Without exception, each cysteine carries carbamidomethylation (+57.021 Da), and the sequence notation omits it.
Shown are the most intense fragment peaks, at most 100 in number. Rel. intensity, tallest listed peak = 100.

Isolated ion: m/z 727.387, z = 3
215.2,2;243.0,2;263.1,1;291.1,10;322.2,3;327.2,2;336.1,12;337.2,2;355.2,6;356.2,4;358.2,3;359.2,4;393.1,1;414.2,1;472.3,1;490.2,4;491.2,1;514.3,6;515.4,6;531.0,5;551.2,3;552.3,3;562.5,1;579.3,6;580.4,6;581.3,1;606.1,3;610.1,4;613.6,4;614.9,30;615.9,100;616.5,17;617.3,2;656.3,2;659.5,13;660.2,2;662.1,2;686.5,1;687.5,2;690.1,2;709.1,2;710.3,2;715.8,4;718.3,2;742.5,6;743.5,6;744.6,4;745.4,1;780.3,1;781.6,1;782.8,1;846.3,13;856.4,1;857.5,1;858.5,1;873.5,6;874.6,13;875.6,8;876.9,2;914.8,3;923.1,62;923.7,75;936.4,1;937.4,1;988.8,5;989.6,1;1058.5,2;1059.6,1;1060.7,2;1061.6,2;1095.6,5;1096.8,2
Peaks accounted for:
ion	m/z
y_12++	662.1
y_16++	846.3
y_17++	874.6
y_18++	923.1
y_18+++	615.9
y_19++	988.8
y_19+++	659.5
b_3	336.1
b_5	490.2
b_5 13C	491.2
Possible identities:
  GFMPGPGTLTVWRPPTGPGVR, 99%
Modifications: none
Calculated mass: 2179.1361 Da
Matched intensity: 43%
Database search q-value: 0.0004
Protein match: biotin carboxylase (H641_06855, U1F989)

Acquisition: The sample was sourced from Cutibacterium granulosum DSM 20700. The protein sample was treated with trypsin for digestion. Acquired on Orbitrap Fusion Lumos with CID. Fragments were measured at unit resolution, so match them within 0.5 m/z.